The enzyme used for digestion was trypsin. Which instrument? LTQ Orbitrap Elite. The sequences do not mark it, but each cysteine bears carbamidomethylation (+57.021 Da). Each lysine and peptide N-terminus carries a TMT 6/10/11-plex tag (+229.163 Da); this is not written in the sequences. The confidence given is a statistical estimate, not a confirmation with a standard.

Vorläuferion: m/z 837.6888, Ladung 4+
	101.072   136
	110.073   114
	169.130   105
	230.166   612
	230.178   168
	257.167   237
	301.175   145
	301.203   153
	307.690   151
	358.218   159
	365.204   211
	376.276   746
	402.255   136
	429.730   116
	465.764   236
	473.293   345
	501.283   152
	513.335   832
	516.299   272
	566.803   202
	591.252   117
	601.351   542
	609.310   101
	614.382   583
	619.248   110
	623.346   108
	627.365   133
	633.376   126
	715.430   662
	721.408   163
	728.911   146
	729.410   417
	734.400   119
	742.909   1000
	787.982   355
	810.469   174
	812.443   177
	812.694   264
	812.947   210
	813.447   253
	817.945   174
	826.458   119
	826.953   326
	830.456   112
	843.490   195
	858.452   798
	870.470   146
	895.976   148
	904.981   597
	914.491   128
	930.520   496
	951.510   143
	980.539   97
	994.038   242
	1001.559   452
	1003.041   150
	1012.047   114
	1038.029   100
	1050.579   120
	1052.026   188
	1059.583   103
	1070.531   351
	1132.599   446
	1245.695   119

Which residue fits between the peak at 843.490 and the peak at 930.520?
Spacing 87.030 -> serine (S), residue mass 87.032.

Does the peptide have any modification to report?
Yes, the following: phosphorylation on S14.

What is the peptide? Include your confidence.
  ATAQQEPDGKPASS(ph)PVIMASQTTHK	0.95

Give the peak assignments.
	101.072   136 imm. Q
	110.073   114 imm. H
	169.130   105 unassigned
	230.166   612 unassigned
	230.178   168 unassigned
	257.167   237 unassigned
	301.175   145 unassigned
	301.203   153 unassigned
	307.690   151 unassigned
	358.218   159 y4++
	365.204   211 unassigned
	376.276   746 y1
	402.255   136 b2
	429.730   116 unassigned
	465.764   236 y6++
	473.293   345 b3
	501.283   152 y7++
	513.335   832 y2
	516.299   272 unassigned
	566.803   202 y8++
	591.252   117 unassigned
	601.351   542 b4
	609.310   101 unassigned
	614.382   583 y3
	619.248   110 internal PASS(ph)PV
	623.346   108 y9++
	627.365   133 internal PDGK
	633.376   126 unassigned
	715.430   662 y4
	721.408   163 y11++
	728.911   146 unassigned
	729.410   417 b5
	734.400   119 b10-NH3++
	742.909   1000 b10++
	787.982   355 unassigned
	810.469   174 unassigned
	812.443   177 unassigned
	812.694   264 unassigned
	812.947   210 unassigned
	813.447   253 unassigned
	817.945   174 b12-H2O++
	826.458   119 y5-NH3
	826.953   326 b12++
	830.456   112 a6
	843.490   195 y5
	858.452   798 b6
	870.470   146 b13++
	895.976   148 unassigned
	904.981   597 b14-H3PO4++
	914.491   128 unassigned
	930.520   496 y6
	951.510   143 unassigned
	980.539   97 unassigned
	994.038   242 unassigned
	1001.559   452 y7
	1003.041   150 b16-H3PO4++
	1012.047   114 unassigned
	1038.029   100 unassigned
	1050.579   120 unassigned
	1052.026   188 b16++
	1059.583   103 b17-H3PO4++
	1070.531   351 b8
	1132.599   446 y8
	1245.695   119 unassigned